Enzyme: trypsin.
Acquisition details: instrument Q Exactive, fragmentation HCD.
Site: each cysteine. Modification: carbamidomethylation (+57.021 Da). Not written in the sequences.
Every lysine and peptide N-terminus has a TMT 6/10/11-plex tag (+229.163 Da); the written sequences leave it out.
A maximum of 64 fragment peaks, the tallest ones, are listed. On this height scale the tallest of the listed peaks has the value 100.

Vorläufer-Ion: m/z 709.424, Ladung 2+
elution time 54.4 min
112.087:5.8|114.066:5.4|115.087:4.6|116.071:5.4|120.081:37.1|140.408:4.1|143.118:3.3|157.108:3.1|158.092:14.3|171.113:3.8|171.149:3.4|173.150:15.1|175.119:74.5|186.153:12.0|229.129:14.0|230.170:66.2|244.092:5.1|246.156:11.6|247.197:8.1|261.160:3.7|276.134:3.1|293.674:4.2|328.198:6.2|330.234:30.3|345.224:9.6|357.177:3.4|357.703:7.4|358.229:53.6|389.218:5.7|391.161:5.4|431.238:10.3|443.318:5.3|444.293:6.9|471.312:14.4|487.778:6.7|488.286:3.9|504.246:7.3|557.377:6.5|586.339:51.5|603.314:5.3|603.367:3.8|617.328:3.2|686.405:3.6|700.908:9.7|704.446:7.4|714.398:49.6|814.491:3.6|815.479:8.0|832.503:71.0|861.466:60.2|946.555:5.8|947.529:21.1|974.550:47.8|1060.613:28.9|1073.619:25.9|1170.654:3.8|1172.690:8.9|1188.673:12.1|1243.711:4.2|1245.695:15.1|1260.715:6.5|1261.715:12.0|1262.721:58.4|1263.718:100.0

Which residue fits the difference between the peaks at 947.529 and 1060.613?
Here the gap is 113.084, a match for leucine or isoleucine (L/I) with its residue mass of 113.084.

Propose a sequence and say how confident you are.
QIDQFLVVAR (99%)

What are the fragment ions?
y1 175.119, y2 246.156, y3 345.224, y4 444.293, y5 557.377, y6 704.446, y7 832.503, y8 947.529, y9 1060.613, b1 358.229, b2 471.312, b3 586.339, b4 714.398, b5 861.466, b6 974.550, b7 1073.619, b8 1172.690, y1-H2O 157.108, y1-NH3 158.092, y2-NH3 229.129, y3-NH3 328.198, y7-NH3 815.479, a1 330.234, a2 443.318, a4 686.405, a6 946.555, parent-NH3++ 700.908, int VA-CO 143.118, int VA 171.113, int DQ 244.092, int FL 261.160, int QF 276.134, int IDQ 357.177, int QFL 389.218, int DQF 391.161, int QFLV 488.286, int IDQF 504.246, immonium R-NH3 112.087, immonium F 120.081, tag ion 230.170

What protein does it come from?
Metastasis-associated protein MTA1 (Mta1, Q62599), residues 209 to 218; the same sequence is also encoded elsewhere (other genes: 2).

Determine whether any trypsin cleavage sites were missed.
No site was missed.